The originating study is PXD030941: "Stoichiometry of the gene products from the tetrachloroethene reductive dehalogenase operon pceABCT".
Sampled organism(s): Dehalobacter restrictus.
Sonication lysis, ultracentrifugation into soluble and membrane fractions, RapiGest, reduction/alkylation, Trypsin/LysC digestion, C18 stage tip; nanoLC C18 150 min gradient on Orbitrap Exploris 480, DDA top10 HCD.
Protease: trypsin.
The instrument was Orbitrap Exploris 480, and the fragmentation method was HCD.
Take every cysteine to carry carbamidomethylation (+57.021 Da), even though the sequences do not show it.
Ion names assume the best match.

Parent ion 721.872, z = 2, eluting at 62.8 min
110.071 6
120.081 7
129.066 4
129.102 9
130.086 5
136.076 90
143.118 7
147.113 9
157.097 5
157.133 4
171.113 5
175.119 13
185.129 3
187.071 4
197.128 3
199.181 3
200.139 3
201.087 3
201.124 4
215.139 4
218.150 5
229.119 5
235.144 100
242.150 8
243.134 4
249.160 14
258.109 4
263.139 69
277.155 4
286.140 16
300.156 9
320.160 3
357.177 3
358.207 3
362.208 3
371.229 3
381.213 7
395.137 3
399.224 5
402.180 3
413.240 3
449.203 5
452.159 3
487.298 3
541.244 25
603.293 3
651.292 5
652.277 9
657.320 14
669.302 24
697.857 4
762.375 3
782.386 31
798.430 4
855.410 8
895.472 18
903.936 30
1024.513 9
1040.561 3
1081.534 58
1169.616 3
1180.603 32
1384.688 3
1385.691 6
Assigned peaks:
129.102,y1-H2O
130.086,y1-NH3
136.076,immonium Y
147.113,y1
157.097,internal VG
187.071,internal GE
200.139,y2-H2O
201.124,y2-NH3
215.139,internal EI-CO
218.150,y2
235.144,a2
242.150,internal IQ
243.134,internal EI
263.139,b2
286.140,internal VGE
300.156,internal GEI
320.160,internal YVG
362.208,b3
381.213,y3
395.137,internal CYA
399.224,internal VGEI
402.180,internal IQC
413.240,internal GEII
449.203,internal YVGE
452.159,internal QCY
541.244,y4
652.277,y5-NH3
669.302,y5
782.386,y6
895.472,y7
1024.513,y8
1081.534,y9
1180.603,y10
Candidates, best first:
#1 VYVGEIIQCYAK: 0.99
Modified residues: only the fixed ones
Molecular formula: C66H103N15O19S
Calculated monoisotopic mass: 1441.7275 Da
Explained intensity: 76%
Precursor neutral mass: 1441.729 Da
Stretches of unproven order: V1-Y2